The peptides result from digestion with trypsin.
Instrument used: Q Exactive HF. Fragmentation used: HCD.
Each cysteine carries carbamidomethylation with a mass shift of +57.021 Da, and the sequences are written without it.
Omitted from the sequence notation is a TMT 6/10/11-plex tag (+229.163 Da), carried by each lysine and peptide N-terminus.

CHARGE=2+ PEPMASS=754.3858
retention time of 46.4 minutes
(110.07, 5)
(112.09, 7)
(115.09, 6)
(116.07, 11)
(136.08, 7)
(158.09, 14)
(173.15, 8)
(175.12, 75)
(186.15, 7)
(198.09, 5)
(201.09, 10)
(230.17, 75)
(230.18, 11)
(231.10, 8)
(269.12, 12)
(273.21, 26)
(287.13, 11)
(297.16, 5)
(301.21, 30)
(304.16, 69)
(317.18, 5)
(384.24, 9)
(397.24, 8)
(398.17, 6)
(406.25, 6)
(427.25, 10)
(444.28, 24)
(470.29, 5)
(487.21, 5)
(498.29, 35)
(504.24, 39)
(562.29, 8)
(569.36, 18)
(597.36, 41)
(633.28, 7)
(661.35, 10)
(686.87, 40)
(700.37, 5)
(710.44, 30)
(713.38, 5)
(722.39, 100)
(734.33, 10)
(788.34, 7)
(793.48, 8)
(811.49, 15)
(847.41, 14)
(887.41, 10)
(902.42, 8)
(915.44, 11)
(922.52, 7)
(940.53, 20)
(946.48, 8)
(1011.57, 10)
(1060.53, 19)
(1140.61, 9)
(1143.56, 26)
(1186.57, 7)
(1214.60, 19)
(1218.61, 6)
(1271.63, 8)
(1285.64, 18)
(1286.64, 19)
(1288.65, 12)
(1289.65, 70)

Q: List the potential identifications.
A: AM[+15.9949]NVLTEAEER (0.99)

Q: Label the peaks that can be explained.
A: {"112.09": "R-NH3 immonium", "158.09": "y1-NH3", "175.12": "y1", "230.17": "intact tag", "273.21": "a1", "287.13": "y2-NH3", "301.21": "b1", "304.16": "y2", "384.24": "b2-CH4SO", "487.21": "y4-NH3", "498.29": "b3-CH4SO", "504.24": "y4", "562.29": "b3", "597.36": "b4-CH4SO", "633.28": "y5", "661.35": "b4", "710.44": "b5-CH4SO", "722.39": "parent-CH4SO^2", "734.33": "y6", "811.49": "b6-CH4SO", "847.41": "y7", "940.53": "b7-CH4SO", "946.48": "y8", "1011.57": "b8-CH4SO", "1060.53": "y9", "1140.61": "b9-CH4SO", "1143.56": "y10-CH4SO"}

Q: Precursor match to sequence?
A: Expected m/z 754.3848; deviation +1.3 ppm.

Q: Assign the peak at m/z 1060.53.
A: The signal at m/z 1060.53 is annotated y9: the last 9 residues (NVLTEAEER), charge 1+.

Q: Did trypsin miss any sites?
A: Missed cleavages: none.